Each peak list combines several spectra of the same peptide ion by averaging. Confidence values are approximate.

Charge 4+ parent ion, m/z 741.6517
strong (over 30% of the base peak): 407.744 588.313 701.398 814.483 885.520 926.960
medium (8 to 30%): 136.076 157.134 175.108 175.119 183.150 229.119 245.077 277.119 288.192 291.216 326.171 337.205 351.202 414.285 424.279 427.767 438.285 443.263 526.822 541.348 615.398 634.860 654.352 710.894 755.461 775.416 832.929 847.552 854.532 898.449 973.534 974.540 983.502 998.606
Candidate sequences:
#1 (itraq4)-SLQDIIAILGMDELSEEDK(itraq4)LTVSR - 99%
Modified residues: an iTRAQ 4-plex tag on the N-terminus and an iTRAQ 4-plex tag on K19
Chemical formula: C122[13C]6H219N31[15N]2O44S
Calculated monoisotopic mass: 2962.5776 Da
Peaks accounted for: 175.119 y1, 847.552 y6, 424.279 y6²⁺, 654.352 y10²⁺, 710.894 y11²⁺, 775.416 y12²⁺, 832.929 y13²⁺, 898.449 y14²⁺, 926.960 y15²⁺, 983.502 y16²⁺, 588.313 b4, 701.398 b5, 814.483 b6, 885.520 b7, 998.606 b8, 229.119 internal DI, 245.077 internal DE

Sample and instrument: Species of origin: Plasmodium falciparum. Frag. method: HCD.